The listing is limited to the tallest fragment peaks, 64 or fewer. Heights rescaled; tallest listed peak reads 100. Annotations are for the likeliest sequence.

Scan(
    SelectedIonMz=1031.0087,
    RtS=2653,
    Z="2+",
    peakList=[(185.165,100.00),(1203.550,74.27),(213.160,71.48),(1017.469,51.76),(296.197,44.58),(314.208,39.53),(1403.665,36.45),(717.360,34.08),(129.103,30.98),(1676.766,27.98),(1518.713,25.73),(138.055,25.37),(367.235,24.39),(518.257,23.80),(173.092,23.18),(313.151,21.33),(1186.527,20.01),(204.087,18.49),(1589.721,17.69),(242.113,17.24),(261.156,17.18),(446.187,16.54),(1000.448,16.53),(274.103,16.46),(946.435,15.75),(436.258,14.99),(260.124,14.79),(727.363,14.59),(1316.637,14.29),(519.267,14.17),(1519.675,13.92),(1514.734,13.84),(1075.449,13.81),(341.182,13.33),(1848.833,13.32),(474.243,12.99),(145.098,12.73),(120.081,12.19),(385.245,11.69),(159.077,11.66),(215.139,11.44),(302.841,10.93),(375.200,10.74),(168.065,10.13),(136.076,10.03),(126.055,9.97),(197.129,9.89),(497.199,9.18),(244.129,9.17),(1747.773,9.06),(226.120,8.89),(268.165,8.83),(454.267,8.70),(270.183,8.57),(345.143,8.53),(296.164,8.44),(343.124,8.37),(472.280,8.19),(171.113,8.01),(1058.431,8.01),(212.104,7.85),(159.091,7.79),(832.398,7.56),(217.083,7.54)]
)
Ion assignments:
y2+ +NK	261.16
y3+ +N	375.20
y6+ +RDA	717.36
y7+ +D	832.40
y8+ +N	946.44
y9+ +A	1017.47
y10+ +W	1203.55
y11+ +I	1316.64
y12+ +S	1403.67
y13+ +D	1518.71
y14+ +A	1589.72
y15+ +S	1676.77
y17+ +TA	1848.83
b2+ +VI	213.16
b3+ +T	314.21
b4+ +A	385.25
b5+ +S	472.28
y1-H2O+	129.10
y2-NH3+	244.13
y9-NH3+	1000.45
y10-NH3+	1186.53
b3-H2O+	296.20
b4-H2O+	367.24
b5-H2O+	454.27
b8-H2O+	727.36
a2+	185.17
internal-TA-CO	145.10
internal-AS	159.08
internal-TA	173.09
internal-IT-H2O	197.13
internal-IT	215.14
internal-TAS-H2O	242.11
internal-TAS	260.12
internal-SAD	274.10
internal-ASAD	345.14
immonium W	159.09
Best hit: VITASADSIWANDRDANNK
How sure: high
Molecular formula: C86H137N27O32 | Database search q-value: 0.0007 | Neutral mass: 2060.003 Da | Stretches of unproven order: V1-I2, R14-A16, N18-K19

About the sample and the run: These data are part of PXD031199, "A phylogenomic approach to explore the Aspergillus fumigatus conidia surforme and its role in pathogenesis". Sample details: material: conidial surface peptides (trypsin shaving); medium: potato dextrose agar. Proteins were cut into peptides with trypsin. Spectra from Q Exactive HF.